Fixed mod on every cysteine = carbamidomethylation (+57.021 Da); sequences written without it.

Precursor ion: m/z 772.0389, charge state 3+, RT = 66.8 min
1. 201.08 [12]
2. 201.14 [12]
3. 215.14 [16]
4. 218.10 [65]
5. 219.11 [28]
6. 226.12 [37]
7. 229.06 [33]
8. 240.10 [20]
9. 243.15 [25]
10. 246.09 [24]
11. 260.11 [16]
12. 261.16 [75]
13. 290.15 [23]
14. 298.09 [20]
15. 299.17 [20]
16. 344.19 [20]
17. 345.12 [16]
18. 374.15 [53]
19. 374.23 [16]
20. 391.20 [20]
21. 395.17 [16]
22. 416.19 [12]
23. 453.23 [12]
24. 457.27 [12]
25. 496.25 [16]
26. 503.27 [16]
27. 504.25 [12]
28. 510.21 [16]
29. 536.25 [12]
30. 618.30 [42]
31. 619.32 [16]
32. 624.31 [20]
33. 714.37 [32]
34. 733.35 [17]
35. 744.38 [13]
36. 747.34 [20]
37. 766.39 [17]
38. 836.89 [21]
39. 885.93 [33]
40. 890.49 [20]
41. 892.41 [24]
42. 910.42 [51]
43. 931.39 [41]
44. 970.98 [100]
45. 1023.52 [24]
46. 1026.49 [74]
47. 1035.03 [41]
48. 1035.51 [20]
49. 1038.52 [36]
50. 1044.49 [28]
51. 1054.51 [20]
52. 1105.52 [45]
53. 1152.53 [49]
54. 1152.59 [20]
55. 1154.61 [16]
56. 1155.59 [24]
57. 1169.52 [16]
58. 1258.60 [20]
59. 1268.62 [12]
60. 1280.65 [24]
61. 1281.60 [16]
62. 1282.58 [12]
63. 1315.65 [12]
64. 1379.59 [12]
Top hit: NMQGLVEDFKNKYEDEINK [99%]
Mods: none | Formula: C100H156N26O35S | Calculated monoisotopic mass: 2313.0947 Da | Error: +0.1 ppm | Backbone bonds with an ion: 11 of 18 | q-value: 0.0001 | Observed mass: 2313.095 Da
Explained peaks: {"y2": 261.16, "y3": 374.23, "y5": 618.30, "y6": 747.34, "y7": 910.42, "y8": 1038.52, "y10": 1280.65, "y11(2+)": 714.37, "y14(2+)": 885.93, "y16(2+)": 970.98, "y17(2+)": 1035.03, "b2": 246.09, "b3": 374.15, "y2-H2O": 243.15, "y7-H2O": 892.41, "y17-NH3(2+)": 1026.49, "b2-NH3": 229.06, "b11-H2O": 1258.60, "a2": 218.10, "int(DFK)": 391.20}

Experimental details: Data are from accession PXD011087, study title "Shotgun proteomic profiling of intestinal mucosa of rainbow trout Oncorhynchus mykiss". The sample is from Oncorhynchus mykiss. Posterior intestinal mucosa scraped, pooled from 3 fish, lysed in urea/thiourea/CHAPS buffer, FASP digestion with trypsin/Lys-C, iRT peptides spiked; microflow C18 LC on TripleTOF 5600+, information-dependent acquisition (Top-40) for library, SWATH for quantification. Conditions of this sample: material: posterior intestinal mucosa; treatment: Yersinia ruckeri biotype 1 (CSF007-82) bath exposure; time: 3 days post exposure; extract: FASP tryptic digest. Enzymatic digestion was performed using trypsin. MS/MS acquired on TripleTOF 5600.